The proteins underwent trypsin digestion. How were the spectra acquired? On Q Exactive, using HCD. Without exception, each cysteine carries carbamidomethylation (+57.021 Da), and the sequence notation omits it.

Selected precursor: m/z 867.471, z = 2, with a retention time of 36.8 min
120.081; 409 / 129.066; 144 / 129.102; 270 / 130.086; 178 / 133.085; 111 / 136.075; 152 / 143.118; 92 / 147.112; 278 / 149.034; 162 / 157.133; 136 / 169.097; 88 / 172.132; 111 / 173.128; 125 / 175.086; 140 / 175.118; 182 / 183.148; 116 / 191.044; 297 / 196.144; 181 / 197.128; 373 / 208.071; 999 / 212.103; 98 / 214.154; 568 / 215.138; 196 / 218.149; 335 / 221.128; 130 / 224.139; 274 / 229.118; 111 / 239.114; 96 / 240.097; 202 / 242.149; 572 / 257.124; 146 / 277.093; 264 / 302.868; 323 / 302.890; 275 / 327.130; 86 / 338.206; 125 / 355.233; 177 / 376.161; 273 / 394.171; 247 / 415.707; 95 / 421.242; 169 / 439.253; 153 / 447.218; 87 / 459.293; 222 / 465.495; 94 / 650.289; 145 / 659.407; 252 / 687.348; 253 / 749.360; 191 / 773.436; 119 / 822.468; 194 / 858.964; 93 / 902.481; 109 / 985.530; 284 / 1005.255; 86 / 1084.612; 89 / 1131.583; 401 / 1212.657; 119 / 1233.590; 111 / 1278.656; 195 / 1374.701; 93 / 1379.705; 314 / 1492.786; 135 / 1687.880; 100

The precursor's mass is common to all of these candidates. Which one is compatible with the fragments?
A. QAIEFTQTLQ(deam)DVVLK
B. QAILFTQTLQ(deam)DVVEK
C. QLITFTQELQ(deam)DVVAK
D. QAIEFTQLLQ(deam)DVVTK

C, which is QLITFTQELQ(deam)DVVAK. Totals of matched b and y ions: 1 for A, 1 for B, 10 for C and 1 for D.

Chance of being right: 0.95
Ions assigned:
F immonium 120.08
y1-H2O 129.10
y1-NH3 130.09
y1 147.11
a2 214.15
y2 218.15
b2-H2O 224.14
b2 242.15
b3-NH3 338.21
b3 355.23
b4-NH3 439.25
y7 773.44
y8 902.48
y10 1131.58
y11 1278.66
y12 1379.71
y13 1492.79